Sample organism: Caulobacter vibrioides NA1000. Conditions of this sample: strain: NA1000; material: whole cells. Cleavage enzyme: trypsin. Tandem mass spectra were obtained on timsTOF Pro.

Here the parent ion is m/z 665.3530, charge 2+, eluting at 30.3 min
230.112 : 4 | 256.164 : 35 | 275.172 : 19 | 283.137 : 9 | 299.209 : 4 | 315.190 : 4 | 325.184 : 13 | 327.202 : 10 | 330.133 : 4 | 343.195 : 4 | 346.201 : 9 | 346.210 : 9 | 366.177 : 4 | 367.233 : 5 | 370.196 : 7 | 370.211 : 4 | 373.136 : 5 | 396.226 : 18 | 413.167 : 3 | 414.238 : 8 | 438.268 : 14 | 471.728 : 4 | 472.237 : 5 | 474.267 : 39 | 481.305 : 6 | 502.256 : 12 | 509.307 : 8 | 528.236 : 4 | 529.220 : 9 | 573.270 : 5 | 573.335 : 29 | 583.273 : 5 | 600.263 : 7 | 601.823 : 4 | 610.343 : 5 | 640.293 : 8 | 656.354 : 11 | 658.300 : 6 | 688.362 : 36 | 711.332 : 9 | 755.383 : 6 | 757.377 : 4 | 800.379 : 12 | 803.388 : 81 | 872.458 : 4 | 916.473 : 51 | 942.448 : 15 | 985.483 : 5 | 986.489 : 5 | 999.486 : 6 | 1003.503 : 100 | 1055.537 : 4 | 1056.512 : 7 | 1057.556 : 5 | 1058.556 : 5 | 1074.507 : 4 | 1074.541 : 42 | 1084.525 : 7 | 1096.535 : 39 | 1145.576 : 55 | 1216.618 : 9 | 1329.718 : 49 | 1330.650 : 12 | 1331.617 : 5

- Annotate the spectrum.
  y3: 275.172
y4: 346.210
y6: 474.267
y7: 573.335
y8: 688.362
y9: 803.388
y10: 916.473
y11: 1003.503
y11²⁺: 502.256
y12: 1074.541
y13: 1145.576
y14: 1216.618
b3: 256.164
b4: 327.202
b5: 414.238
b8: 757.377
b12: 1055.537
b5-H2O: 396.226
b6-H2O: 509.307
a4: 299.209
prec-H2O²⁺: 656.354
int(AAS): 230.112
int(AASL): 343.195

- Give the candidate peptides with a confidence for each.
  {"LAAASLDDVGAAAGK": "99%"}

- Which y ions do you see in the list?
  y3, y4, y6, y7, y8, y9, y10, y11, y12, y13 and y14.

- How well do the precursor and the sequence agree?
  theoretical_mz=665.3541; error=-1.6 ppm.

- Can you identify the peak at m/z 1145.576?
  m/z 1145.576 is y13: the last 13 residues (AASLDDVGAAAGK), charge 1+.